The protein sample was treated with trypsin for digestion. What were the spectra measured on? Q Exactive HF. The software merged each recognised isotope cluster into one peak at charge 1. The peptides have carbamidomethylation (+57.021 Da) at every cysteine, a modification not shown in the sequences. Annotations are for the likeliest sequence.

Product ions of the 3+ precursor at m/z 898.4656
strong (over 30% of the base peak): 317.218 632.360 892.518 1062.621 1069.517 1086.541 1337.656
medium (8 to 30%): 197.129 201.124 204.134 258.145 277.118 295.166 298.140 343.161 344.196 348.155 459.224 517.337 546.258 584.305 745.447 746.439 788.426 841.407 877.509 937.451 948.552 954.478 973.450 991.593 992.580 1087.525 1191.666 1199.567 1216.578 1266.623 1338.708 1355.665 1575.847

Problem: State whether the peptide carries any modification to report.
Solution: No, none to report.

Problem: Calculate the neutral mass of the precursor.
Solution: 2692.375 Da, obtained as 3 × (m/z − 1.00728).

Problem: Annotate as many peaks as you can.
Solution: b2 at 201.124; y2 at 204.134; b3 at 258.145; FE internal at 277.118; y3 at 317.218; AFE internal at 348.155; y5 at 517.337; PTAFE internal at 546.258; y6 at 632.360; y7 at 745.447; y8 at 892.518; b10 at 973.450; y9 at 991.593; y10 at 1062.621; b11 at 1086.541; y11 at 1191.666; b13-H2O at 1266.623; b14-H2O at 1337.656; b14 at 1355.665

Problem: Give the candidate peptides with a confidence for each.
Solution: SLGVDGLDTDLPTAFEAVFLDSILGK
Match confidence: secure, 99%
Runners-up: none close

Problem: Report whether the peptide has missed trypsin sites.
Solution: None present.

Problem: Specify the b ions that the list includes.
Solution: b2, b3, b10, b11 and b14.

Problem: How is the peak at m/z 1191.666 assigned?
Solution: The peak at m/z 1191.666 belongs to y11, i.e. the last 11 residues (EAVFLDSILGK), charge 1+.